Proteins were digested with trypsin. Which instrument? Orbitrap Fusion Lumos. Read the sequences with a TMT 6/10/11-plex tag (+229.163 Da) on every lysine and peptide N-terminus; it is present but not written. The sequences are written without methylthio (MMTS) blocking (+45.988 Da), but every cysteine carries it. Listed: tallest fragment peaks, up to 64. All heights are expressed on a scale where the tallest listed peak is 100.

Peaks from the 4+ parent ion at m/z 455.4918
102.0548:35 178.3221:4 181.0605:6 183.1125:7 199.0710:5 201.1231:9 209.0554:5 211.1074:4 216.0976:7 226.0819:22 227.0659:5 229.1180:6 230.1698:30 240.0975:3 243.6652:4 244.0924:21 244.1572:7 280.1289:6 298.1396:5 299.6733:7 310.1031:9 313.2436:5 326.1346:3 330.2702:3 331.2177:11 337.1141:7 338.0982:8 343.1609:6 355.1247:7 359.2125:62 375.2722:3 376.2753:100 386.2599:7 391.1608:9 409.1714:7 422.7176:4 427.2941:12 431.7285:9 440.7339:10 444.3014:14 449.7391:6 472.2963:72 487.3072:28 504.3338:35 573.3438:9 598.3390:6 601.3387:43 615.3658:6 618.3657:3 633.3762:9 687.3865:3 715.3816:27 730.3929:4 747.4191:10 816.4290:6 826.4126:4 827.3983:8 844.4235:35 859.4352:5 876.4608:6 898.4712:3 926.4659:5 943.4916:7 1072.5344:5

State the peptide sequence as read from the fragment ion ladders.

Neutral precursor mass: 1817.938 Da, from m/z 455.4918 at charge 4+.

For the y series, read from the C-terminus and start from water plus a proton (19.018):
y1 376.2753: +357.2575 = K(+229.16)
y2 504.3338: +128.0585 = Q
y3 633.3762: +129.0424 = E
y4 747.4191: +114.0429 = N
y5 876.4608: +129.0417 = E
From the end of the y ladder to the whole peptide (MH+): 942.48 = a gap that this step does not resolve

b fragments, read from the N-terminus, starting with one proton (1.007):
b1 359.2125: +358.2052 = E with the terminal +229.16
b2 472.2963: +113.0838 = L/I
b3 601.3387: +129.0424 = E
b4 715.3816: +114.0429 = N
b5 844.4235: +129.0419 = E
b6 943.4916: +99.0681 = V
b7 1072.5344: +129.0428 = E

Result: ELENEVENEQK, 1817.941 Da (calculated). The mass differences alone cannot distinguish L from I.

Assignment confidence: firm
Fragment matches: 376.28 -> y1; 504.33 -> y2; 633.38 -> y3; 747.42 -> y4; 876.46 -> y5; 359.21 -> b1; 472.30 -> b2; 601.34 -> b3; 715.38 -> b4; 844.42 -> b5; 943.49 -> b6; 1072.53 -> b7; 487.31 -> y2-NH3; 244.16 -> y2-NH3(2+); 615.37 -> y3-H2O; 730.39 -> y4-NH3; 859.44 -> y5-NH3; 826.41 -> b5-H2O; 827.40 -> b5-NH3; 926.47 -> b6-NH3; 331.22 -> a1; 444.30 -> a2; 573.34 -> a3; 687.39 -> a4; 816.43 -> a5; 201.12 -> internal EV-CO; 211.11 -> internal EV-H2O; 216.10 -> internal EN-CO; 226.08 -> internal EN-H2O; 229.12 -> internal EV; 244.09 -> internal EN; 343.16 -> internal NEV; 102.05 -> Imm-E; 230.17 -> tag ion